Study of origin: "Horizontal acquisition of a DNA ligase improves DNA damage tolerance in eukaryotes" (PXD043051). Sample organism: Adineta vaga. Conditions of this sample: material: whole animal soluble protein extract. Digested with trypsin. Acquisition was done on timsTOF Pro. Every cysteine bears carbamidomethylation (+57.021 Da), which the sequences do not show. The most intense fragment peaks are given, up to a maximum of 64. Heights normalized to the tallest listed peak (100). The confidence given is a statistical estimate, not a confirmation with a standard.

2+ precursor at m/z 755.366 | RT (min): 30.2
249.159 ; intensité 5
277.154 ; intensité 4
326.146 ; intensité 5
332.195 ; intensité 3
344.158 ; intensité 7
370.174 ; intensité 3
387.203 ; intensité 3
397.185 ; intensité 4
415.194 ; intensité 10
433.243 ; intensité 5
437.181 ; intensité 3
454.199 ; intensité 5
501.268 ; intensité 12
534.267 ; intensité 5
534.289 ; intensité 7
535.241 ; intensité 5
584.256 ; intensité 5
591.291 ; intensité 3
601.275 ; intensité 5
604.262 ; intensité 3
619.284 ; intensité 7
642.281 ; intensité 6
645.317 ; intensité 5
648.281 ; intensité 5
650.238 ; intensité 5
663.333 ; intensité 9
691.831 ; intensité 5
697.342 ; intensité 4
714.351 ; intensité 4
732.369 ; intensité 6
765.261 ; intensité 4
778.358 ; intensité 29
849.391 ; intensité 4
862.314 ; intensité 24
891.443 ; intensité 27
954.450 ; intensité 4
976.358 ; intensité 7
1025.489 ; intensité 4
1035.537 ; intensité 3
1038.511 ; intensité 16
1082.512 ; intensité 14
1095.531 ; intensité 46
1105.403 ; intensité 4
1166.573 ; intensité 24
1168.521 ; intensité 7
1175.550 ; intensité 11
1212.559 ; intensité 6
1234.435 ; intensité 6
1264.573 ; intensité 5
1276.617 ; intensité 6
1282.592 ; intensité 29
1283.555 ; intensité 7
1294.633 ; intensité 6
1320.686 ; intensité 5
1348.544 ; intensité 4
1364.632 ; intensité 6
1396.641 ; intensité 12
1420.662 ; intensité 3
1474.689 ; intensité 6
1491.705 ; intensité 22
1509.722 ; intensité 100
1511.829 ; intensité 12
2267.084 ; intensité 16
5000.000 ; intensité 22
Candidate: ILDDEFDKSYHK
Reliability: 0.90
Monoisotopic mass: 1508.7147 Da | Explained intensity: 21% | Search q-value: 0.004 | Observed mass: 1508.717 Da
Peak identities:
249.159 ; intensité 5 = none
277.154 ; intensité 4 = none
326.146 ; intensité 5 = none
332.195 ; intensité 3 = none
344.158 ; intensité 7 = none
370.174 ; intensité 3 = none
387.203 ; intensité 3 = none
397.185 ; intensité 4 = none
415.194 ; intensité 10 = none
433.243 ; intensité 5 = none
437.181 ; intensité 3 = none
454.199 ; intensité 5 = none
501.268 ; intensité 12 = none
534.267 ; intensité 5 = y(4)
534.289 ; intensité 7 = none
535.241 ; intensité 5 = none
584.256 ; intensité 5 = none
591.291 ; intensité 3 = none
601.275 ; intensité 5 = none
604.262 ; intensité 3 = none
619.284 ; intensité 7 = none
642.281 ; intensité 6 = y(10)^2
645.317 ; intensité 5 = none
648.281 ; intensité 5 = none
650.238 ; intensité 5 = none
663.333 ; intensité 9 = none
691.831 ; intensité 5 = none
697.342 ; intensité 4 = none
714.351 ; intensité 4 = none
732.369 ; intensité 6 = none
765.261 ; intensité 4 = none
778.358 ; intensité 29 = none
849.391 ; intensité 4 = none
862.314 ; intensité 24 = none
891.443 ; intensité 27 = none
954.450 ; intensité 4 = none
976.358 ; intensité 7 = none
1025.489 ; intensité 4 = none
1035.537 ; intensité 3 = none
1038.511 ; intensité 16 = none
1082.512 ; intensité 14 = none
1095.531 ; intensité 46 = none
1105.403 ; intensité 4 = none
1166.573 ; intensité 24 = none
1168.521 ; intensité 7 = y(9)
1175.550 ; intensité 11 = none
1212.559 ; intensité 6 = none
1234.435 ; intensité 6 = none
1264.573 ; intensité 5 = none
1276.617 ; intensité 6 = none
1282.592 ; intensité 29 = none
1283.555 ; intensité 7 = y(10)
1294.633 ; intensité 6 = none
1320.686 ; intensité 5 = none
1348.544 ; intensité 4 = none
1364.632 ; intensité 6 = none
1396.641 ; intensité 12 = y(11)
1420.662 ; intensité 3 = none
1474.689 ; intensité 6 = none
1491.705 ; intensité 22 = none
1509.722 ; intensité 100 = prec
1511.829 ; intensité 12 = none
2267.084 ; intensité 16 = none
5000.000 ; intensité 22 = none